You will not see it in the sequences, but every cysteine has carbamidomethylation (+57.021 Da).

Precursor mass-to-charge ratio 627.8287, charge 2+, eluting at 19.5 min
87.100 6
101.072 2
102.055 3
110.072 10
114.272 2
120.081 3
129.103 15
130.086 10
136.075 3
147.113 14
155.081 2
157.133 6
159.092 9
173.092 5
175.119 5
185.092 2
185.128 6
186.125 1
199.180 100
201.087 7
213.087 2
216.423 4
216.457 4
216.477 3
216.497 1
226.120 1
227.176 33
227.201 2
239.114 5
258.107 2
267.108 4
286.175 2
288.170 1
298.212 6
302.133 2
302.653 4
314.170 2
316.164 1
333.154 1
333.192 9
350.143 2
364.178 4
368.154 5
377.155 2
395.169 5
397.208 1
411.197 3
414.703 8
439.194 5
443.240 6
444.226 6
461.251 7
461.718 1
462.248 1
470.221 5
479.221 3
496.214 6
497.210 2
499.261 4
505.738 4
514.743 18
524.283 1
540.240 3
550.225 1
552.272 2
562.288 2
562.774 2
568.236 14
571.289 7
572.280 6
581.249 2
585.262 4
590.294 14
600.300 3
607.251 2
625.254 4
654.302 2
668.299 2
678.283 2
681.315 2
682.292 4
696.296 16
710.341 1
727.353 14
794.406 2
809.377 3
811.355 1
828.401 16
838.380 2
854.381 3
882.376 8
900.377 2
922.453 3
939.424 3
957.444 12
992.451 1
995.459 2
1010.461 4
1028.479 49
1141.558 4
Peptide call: IIAETHEQWK [high]
Formula: C57H87N15O17
Precursor error: +1.9 ppm
Explained intensity: 76%
Backbone bonds with an ion: 9 of 9
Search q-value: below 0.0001
Source protein: Inorganic pyrophosphatase (EmuJ_000487400, A0A068Y611)
Protein positions: 219-228
Observed mass: 1253.643 Da
Order not shown by the fragments: none
Interpreted peaks: 101.07 is immonium Q; 102.06 is immonium E; 110.07 is immonium H; 129.10 is y1-H2O; 130.09 is y1-NH3; 147.11 is y1; 157.13 is int IA-CO; 159.09 is immonium W; 173.09 is int AE-CO; 185.13 is int IA; 199.18 is a2; 201.09 is int AE; 227.18 is b2; 239.11 is int TH; 258.11 is int EQ; 267.11 is int HE; 298.21 is b3; 302.13 is int AET; 314.17 is int IAE; 316.16 is y2-NH3; 333.19 is y2; 350.14 is int ETH-H2O; 364.18 is y5²⁺; 368.15 is int ETH; 377.16 is int HEQ-H2O; 395.17 is int HEQ; 414.70 is y6²⁺; 439.19 is int AETH; 443.24 is y3-H2O; 444.23 is y3-NH3; 461.25 is y3; 470.22 is y7-H2O²⁺; 479.22 is y7²⁺; 496.21 is int THEQ; 505.74 is y8-H2O²⁺; 514.74 is y8²⁺; 562.77 is y9-NH3²⁺; 571.29 is y9²⁺; 572.28 is y4-H2O; 581.25 is int HEQW; 590.29 is y4; 727.35 is y5; 794.41 is b7; 828.40 is y6; 939.42 is y7-H2O; 957.44 is y7; 1010.46 is y8-H2O; 1028.48 is y8; 1141.56 is y9

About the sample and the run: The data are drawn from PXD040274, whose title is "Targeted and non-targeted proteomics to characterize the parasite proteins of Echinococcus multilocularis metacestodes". Material from Echinococcus multilocularis was analysed. Sample conditions: material: metacestode vesicle tissue; method: nanoLC C18, Q Exactive, data-dependent label-free. Peptides were produced with trypsin as the protease. The fragmentation method was HCD.